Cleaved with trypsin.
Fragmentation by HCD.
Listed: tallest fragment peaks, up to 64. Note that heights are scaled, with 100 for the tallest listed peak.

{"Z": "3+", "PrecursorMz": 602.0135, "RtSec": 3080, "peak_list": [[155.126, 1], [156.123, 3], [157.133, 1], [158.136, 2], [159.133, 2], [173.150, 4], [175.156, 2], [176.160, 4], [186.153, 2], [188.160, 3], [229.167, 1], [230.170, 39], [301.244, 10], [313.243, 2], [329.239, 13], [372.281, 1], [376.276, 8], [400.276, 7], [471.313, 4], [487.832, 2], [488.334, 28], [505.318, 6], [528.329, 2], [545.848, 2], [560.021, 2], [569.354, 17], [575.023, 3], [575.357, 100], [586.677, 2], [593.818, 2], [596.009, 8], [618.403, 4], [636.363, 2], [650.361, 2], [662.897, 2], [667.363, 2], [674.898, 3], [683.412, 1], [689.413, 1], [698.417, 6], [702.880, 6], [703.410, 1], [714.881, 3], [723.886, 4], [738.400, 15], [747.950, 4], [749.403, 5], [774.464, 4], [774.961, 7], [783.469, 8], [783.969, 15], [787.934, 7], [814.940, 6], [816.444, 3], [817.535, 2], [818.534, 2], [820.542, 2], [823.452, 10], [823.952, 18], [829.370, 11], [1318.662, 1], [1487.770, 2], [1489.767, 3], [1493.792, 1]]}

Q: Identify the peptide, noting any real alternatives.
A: [TMT6plex]-VAAY[Phospho]DK[TMT6plex]LEK[TMT6plex]
Posterior probability: 99%

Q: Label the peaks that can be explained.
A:
ion	m/z
tag ion	230.170
a1	301.244
b1	329.239
a2	372.281
y1	376.276
b2	400.276
b3	471.313
y4++	488.334
y2	505.318
y5++	545.848
precursor-H3PO4+++	569.354
b6++	593.818
precursor-H2O+++	596.009
y3	618.403
b7++	650.361
y6++	667.363
y7++	702.880
b8++	714.881
y8++	738.400
b5	829.370

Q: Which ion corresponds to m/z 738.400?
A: The signal at m/z 738.400 corresponds to y8++, namely the last 8 residues (AAYDKLEK), charge 2+.

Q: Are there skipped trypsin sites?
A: The enzyme failed to cut after K6, giving a count of 1.

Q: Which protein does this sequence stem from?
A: Myosin-9 (MYH9, P35579), residues 1405 to 1413.

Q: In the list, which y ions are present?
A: y1, y2, y3, y4, y5, y6, y7 and y8.